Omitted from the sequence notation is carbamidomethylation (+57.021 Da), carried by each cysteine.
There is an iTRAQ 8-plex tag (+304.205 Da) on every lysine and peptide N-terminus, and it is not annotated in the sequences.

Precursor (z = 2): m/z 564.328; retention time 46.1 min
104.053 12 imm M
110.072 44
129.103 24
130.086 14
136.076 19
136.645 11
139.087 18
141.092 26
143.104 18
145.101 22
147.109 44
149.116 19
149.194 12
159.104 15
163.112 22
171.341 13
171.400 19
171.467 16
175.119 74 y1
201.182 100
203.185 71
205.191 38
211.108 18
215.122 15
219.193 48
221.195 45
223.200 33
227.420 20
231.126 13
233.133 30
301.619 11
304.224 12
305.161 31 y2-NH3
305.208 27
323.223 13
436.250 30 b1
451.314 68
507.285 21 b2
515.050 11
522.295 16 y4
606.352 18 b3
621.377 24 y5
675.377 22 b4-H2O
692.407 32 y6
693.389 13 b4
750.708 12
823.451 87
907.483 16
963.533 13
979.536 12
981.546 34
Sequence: MAVSLFR (fairly high)
Chemical formula: C44[13C]7H86N13[15N]O12S
Calculated monoisotopic mass: 1126.6476 Da
Explained intensity: 21%
Protein match: SR-related CTD associated factor 1 (SCAF1, A0A452FA64)
Protein's organism: Capra hircus
Measured neutral mass: 1126.641 Da
Order not fixed by the main ion series: L5-F6

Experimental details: This one is from Capra hircus. Digest: trypsin. Instrument used: Q Exactive HF.